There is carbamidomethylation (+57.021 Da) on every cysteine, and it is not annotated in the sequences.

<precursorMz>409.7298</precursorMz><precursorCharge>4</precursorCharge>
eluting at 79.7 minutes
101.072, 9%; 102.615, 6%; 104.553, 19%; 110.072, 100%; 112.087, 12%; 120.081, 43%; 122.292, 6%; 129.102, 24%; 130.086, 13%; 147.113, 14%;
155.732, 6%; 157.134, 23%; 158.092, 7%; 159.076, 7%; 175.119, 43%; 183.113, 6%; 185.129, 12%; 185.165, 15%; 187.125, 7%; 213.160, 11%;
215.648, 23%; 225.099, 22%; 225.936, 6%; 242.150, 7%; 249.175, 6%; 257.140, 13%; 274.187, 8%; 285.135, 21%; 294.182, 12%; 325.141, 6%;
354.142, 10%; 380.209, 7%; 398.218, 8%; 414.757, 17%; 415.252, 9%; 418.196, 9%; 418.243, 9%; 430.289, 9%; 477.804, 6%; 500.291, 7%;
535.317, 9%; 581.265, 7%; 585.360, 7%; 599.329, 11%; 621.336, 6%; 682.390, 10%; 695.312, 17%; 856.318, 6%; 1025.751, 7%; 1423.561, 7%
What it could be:
- VSHEQNLVLADVRR (confidence 90%)
Modifications: none; Elemental formula: C69H118N24O22; Monoisotopic mass: 1634.8853 Da; Error: +3.0 ppm; Cleavages seen: 5 of 13; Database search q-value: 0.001; From protein: Nitrite/sulfite reductase, 4Fe-4S iron-sulfur cluster-binding domain protein (L490_0144, A0ABR4RL92)
Explained peaks: 101.072 -> imm(Q) | 110.072 -> imm(H) | 112.087 -> imm(R-NH3) | 158.092 -> y1-NH3 | 175.119 -> y1 | 215.648 -> y3²⁺ | 354.142 -> internal-SHE | 414.757 -> y7²⁺ | 430.289 -> y3 | 581.265 -> b5 | 599.329 -> y5-NH3 | 695.312 -> b6

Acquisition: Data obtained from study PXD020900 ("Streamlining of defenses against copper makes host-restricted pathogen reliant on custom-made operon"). The sample analysed here came from Bordetella bronchiseptica. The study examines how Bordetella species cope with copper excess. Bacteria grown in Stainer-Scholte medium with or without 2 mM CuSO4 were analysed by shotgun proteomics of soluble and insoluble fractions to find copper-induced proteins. Experimental condition: material: cells; medium: Stainer-Scholte medium. Digestion enzyme: trypsin. Which instrument? Q Exactive.